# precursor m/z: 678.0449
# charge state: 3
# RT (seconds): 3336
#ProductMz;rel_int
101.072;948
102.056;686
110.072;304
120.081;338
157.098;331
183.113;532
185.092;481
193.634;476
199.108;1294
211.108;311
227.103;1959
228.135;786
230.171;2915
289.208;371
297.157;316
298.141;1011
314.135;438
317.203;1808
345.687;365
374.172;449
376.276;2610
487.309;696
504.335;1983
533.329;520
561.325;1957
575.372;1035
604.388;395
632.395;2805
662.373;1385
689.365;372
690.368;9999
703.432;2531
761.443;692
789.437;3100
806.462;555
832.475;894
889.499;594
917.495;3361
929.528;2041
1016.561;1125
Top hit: [TMT6plex]-SPFEVQVSPEAGAQK[TMT6plex] [99%]
Modified residues: a TMT 6/10/11-plex tag on the N-terminus and a TMT 6/10/11-plex tag on K15; Calculated mass: 2031.1043 Da; Mass error: +4.2 ppm; Source protein: Filamin-C (Flnc, Q8VHX6); Measured neutral mass: 2031.113 Da; Order taken from the database: P2-F3
Peak assignments: imm(Q) 101.072, imm(E) 102.056, imm(F) 120.081, int. SP-28 157.098, int. SP 185.092, int. PE-28 199.108, int. PE 227.103, int. VQ 228.135, tag ion 230.171, a1 289.208, int. PEA 298.141, int. SPE 314.135, b1 317.203, int. PFE 374.172, y1 376.276, y2-17 487.309, y2 504.335, a3 533.329, b3 561.325, y3 575.372, y4 632.395, a4 662.373, b4 690.368, y5 703.432, a5 761.443, b5 789.437, y6 832.475, a6 889.499, b6 917.495, y7 929.528, b7 1016.561

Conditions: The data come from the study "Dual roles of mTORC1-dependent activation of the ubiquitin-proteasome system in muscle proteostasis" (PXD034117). Source organism: Mus musculus. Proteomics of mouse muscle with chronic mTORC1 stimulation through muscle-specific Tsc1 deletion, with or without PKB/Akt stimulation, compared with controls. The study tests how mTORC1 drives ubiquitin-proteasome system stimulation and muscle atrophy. Proteolysis: trypsin. Run on Q Exactive HF.